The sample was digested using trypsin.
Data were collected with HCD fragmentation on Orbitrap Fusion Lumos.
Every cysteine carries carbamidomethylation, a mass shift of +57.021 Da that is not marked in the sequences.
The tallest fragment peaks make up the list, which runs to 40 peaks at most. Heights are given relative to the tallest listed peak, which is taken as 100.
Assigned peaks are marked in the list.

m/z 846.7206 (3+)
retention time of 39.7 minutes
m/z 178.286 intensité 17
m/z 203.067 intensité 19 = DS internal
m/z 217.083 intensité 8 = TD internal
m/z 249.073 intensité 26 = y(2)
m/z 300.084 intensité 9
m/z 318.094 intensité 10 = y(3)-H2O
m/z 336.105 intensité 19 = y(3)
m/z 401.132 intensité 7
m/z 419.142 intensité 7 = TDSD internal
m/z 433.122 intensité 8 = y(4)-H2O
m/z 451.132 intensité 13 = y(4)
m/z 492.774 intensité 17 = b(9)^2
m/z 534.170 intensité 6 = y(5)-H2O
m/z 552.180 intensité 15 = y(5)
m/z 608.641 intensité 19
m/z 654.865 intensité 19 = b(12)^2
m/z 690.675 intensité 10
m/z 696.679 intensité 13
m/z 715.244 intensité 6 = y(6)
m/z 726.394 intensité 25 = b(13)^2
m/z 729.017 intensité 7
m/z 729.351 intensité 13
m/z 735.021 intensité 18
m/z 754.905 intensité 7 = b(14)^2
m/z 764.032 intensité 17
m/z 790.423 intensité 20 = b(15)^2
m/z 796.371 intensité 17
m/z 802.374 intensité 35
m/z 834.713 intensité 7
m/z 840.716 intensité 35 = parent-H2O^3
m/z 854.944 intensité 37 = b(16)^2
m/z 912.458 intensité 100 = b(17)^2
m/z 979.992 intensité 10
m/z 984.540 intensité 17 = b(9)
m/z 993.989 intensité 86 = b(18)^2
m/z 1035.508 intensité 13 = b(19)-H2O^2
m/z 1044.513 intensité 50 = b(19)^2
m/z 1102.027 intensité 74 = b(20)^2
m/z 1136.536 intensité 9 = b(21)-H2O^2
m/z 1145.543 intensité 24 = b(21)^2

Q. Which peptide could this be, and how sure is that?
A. RFHTLSGGKPQVE[+14.0157]GAEDYTDSDD [0.90]

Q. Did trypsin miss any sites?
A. It contains 1, located after R1.